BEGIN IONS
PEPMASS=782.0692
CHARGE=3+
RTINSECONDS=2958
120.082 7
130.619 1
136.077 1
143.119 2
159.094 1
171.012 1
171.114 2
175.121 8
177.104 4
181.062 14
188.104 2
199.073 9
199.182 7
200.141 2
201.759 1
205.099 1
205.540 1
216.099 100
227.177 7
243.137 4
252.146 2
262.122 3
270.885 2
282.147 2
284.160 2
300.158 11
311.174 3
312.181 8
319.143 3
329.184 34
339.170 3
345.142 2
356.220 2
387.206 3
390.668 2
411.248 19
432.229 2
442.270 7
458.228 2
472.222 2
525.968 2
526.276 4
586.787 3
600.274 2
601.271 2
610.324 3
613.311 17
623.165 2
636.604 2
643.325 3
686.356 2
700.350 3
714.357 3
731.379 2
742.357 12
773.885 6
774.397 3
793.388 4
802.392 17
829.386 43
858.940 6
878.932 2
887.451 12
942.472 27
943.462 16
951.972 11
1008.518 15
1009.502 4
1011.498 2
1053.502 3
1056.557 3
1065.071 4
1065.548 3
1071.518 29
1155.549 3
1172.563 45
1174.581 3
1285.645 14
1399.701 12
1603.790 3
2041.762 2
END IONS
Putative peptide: SQILEGLGFNLTELSESDVHR (prob. 0.99)
PTMs: none; Elemental formula: C101H162N28O36; Calculated monoisotopic mass: 2343.1707 Da; Intensity explained: 87%; Organism: Homo sapiens; Measured neutral mass: 2343.186 Da; Residues the ladder does not order: S1-Q2
Fragment assignments: imm(F) = 120.082 | int. GL-CO = 143.119 | int. GL = 171.114 | y1 = 175.121 | int. GF-CO = 177.104 | a2 = 188.104 | b2-NH3 = 199.073 | int. IL-CO = 199.182 | int. GF = 205.099 | b2 = 216.099 | int. IL = 227.177 | int. LE = 243.137 | int. FN = 262.122 | int. LEG-H2O = 282.147 | int. LEG = 300.158 | b3-H2O = 311.174 | y2 = 312.181 | int. GFN = 319.143 | b3 = 329.184 | int. ILE = 356.220 | y3 = 411.248 | int. LGFN = 432.229 | b4 = 442.270 | int. NLTE = 458.228 | y4 = 526.276 | y10^2 = 586.787 | b6-H2O = 610.324 | y5 = 613.311 | y11^2 = 643.325 | y12^2 = 700.350 | y6 = 742.357 | y13^2 = 773.885 | y14-H2O^2 = 793.388 | y14^2 = 802.392 | y7 = 829.386 | y15^2 = 858.940 | y16-NH3^2 = 878.932 | y16^2 = 887.451 | y8 = 942.472 | y17-NH3^2 = 943.462 | y17^2 = 951.972 | y18^2 = 1008.518 | y9-H2O = 1053.502 | y9 = 1071.518 | y10-NH3 = 1155.549 | y10 = 1172.563 | y11 = 1285.645 | y12 = 1399.701 | y14 = 1603.790

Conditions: Organism(s): Homo sapiens. The protease here was trypsin. The fragmentation method was HCD.